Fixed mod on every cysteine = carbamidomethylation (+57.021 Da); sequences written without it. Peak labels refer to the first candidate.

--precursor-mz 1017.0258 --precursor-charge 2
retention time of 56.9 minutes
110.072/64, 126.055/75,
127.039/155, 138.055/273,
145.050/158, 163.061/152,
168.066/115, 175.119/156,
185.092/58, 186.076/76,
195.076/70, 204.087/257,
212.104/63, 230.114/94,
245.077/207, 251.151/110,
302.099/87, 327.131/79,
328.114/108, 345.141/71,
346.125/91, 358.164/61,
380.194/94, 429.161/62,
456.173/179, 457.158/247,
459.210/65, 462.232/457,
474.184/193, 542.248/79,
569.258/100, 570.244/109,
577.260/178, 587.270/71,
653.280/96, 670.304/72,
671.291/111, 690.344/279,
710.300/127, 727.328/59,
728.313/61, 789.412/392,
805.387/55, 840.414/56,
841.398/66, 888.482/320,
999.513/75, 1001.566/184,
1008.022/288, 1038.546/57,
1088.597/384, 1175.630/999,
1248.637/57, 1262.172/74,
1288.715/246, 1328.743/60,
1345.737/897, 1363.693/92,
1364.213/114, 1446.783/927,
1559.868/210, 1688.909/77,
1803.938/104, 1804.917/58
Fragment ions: y1 at 175.119, y4 at 462.232, y5 at 577.260, y6 at 690.344, y7 at 789.412, y8 at 888.482, y9 at 1001.566, y10 at 1088.597, y11 at 1175.630, y12 at 1288.715, y13 at 1345.737, y14 at 1446.783, y15 at 1559.868, y16 at 1688.909, y17 at 1803.938, b2 at 230.114, b3 at 345.141, b4 at 474.184, b5 at 587.270, b2-H2O at 212.104, b3-H2O at 327.131, b3-NH3 at 328.114, b4-H2O at 456.173, b4-NH3 at 457.158, b5-H2O at 569.258, b5-NH3 at 570.244, b6-H2O at 670.304, b6-NH3 at 671.291, b7-H2O at 727.328, b7-NH3 at 728.313, b8-H2O at 840.414, b8-NH3 at 841.398, precursor-H2O^2 at 1008.022, int(DE) at 245.077, int(TDE) at 346.125, int(DEL) at 358.164, int(TDEL) at 459.210
Hits:
#1 QTDELTGLSSLVVLDSAER [99%]
Modifications: none | Elemental formula: C85H145N23O34 | Calculated mass: 2032.0324 Da | Precursor mass error: +2.3 ppm | Precursor neutral mass: 2032.037 Da | Stretches of unproven order: Q1-T2, S16-E18

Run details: Digestion: trypsin. How were the spectra acquired? On Orbitrap Fusion Lumos, using HCD.